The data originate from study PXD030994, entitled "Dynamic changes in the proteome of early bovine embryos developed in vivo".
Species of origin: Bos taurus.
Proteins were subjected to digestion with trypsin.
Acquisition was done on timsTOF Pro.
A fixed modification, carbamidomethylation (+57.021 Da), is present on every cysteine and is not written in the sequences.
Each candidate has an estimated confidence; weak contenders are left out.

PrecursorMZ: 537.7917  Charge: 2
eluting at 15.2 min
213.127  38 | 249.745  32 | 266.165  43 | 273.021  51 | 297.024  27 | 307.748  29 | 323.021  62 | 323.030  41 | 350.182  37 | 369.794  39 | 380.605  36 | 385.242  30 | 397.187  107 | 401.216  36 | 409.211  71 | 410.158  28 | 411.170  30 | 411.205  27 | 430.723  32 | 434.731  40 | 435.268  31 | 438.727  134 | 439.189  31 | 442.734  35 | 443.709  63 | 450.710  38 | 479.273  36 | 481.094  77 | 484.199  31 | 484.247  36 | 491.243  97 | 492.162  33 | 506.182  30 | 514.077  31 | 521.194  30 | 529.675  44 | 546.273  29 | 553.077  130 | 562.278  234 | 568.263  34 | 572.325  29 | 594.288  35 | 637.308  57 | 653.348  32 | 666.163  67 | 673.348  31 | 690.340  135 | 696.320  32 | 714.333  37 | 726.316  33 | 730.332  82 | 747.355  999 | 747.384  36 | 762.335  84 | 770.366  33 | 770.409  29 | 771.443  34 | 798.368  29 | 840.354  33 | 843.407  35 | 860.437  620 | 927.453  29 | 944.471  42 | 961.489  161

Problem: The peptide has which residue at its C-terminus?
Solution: Residue: lysine (K).

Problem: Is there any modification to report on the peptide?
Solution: No, none to report.

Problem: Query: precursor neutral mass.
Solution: 1073.569 Da, the result of (m/z minus 1.00728) times 2.

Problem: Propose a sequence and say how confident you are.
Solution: ITIGQANTEK 99%

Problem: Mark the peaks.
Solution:
385.24 b4
430.72 y8^2
491.24 y4
562.28 y5
690.34 y6
730.33 y7-NH3
747.36 y7
843.41 y8-NH3
860.44 y8
944.47 y9-NH3
961.49 y9

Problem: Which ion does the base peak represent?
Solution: The peak at m/z 747.355 belongs to y7, i.e. the last 7 residues (GQANTEK), charge 1+.

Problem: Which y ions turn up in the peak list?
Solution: y4, y5, y6, y7, y8 and y9.

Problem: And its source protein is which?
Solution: Monofunctional C1-tetrahydrofolate synthase, mitochondrial (MTHFD1L, Q0VCR7), residues 584 to 593.

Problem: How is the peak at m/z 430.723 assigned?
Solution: The signal at m/z 430.723 corresponds to y8^2, namely the last 8 residues (IGQANTEK), charge 2+.